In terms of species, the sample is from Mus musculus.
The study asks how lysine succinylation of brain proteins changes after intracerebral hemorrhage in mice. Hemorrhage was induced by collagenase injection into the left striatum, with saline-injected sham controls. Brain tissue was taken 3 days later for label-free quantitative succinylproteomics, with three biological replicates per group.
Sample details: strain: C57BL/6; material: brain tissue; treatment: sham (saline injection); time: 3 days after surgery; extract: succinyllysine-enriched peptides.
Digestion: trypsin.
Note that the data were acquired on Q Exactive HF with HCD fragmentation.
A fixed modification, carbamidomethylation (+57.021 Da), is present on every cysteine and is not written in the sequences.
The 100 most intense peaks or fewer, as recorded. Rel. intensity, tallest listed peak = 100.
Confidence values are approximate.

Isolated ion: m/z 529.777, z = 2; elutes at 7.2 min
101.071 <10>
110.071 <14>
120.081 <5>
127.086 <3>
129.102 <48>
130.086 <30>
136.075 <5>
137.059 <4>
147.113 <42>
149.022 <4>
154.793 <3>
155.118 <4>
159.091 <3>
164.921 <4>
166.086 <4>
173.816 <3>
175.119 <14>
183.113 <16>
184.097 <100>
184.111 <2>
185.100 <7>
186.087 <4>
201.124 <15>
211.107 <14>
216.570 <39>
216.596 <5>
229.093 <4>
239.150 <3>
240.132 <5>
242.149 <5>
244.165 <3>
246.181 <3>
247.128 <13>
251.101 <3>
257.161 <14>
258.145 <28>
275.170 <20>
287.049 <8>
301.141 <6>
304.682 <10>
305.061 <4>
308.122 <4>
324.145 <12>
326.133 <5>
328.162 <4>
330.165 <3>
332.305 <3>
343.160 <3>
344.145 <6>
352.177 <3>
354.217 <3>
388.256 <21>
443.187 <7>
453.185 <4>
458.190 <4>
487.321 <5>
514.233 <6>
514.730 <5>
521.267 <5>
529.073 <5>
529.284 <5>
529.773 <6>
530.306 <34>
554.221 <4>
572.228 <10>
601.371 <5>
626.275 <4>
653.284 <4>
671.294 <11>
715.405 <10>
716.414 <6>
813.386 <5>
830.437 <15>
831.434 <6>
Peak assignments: y(1) = 147.113, y(2) = 275.170, y(3) = 388.256, y(4) = 487.321, y(4)^2+ = 244.165, y(5) = 601.371, y(6) = 715.405, y(7) = 830.437, b(2) = 344.145, b(3) = 458.190, b(4) = 572.228, b(5) = 671.294, y(1)-18 = 129.102, y(1)-17 = 130.086, y(2)-18 = 257.161, y(2)-17 = 258.145, b(2)-18 = 326.133, b(4)-18 = 554.221, b(5)-18 = 653.284, a(1) = 201.124, p-17^2+ = 521.267, p^2+ = 529.773, int. NNV = 328.162, int. DNNV = 443.187, Imm-Q = 101.071, y(6) iso1 = 716.414, y(7) iso1 = 831.434
Suggested sequence: K[+100.0160]DNNVLQK
Reliability: 0.99
Modified residues: succinylation on K1
Molecular formula: C44H75N13O17
Monoisotopic mass: 1057.5404 Da
Share of listed intensity explained: 45%
Bond coverage: 7 of 7
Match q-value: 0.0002
Precursor neutral mass: 1057.539 Da
Residues whose order the peaks leave open: none